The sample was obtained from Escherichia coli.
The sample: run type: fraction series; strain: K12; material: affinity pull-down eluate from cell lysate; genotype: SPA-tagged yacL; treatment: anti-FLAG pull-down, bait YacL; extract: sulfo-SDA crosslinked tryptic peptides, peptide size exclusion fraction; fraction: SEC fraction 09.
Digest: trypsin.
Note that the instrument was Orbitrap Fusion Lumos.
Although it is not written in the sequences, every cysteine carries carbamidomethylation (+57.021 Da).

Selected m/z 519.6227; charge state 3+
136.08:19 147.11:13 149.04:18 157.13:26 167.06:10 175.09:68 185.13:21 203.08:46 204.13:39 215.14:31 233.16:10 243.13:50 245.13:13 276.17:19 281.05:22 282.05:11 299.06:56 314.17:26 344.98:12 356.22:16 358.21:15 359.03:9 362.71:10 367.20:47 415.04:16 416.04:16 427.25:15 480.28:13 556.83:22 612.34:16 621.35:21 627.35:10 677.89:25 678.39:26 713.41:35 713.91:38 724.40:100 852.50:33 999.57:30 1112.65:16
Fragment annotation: 147.11: y1 | 204.13: y2 | 367.20: y3 | 480.28: y4 | 627.35: y5 | 724.40: y6 | 362.71: y6++ | 852.50: y7 | 999.57: y8 | 1112.65: y9 | 556.83: y9++ | 621.35: y10++ | 677.89: y11++ | 713.41: y12++ | 203.08: b2 | 612.34: y10-H2O++ | 175.09: a2 | 157.13: internal AL-CO | 185.13: internal AL | 215.14: internal LE-CO | 243.13: internal LE | 245.13: internal PF | 276.17: internal FK | 314.17: internal ALE | 356.22: internal LEL | 358.21: internal PFI | 427.25: internal ALEL | 136.08: imm. Y | 678.39: y11++ isotope | 713.91: y12++ isotope
Interpretation: MALELFKPFIYGK - very high
Mods: none | Chemical formula: C77H117N15O17S | Precursor mass error: -0.6 ppm | Matched intensity: 83% | Backbone bonds with an ion: 12 of 12 | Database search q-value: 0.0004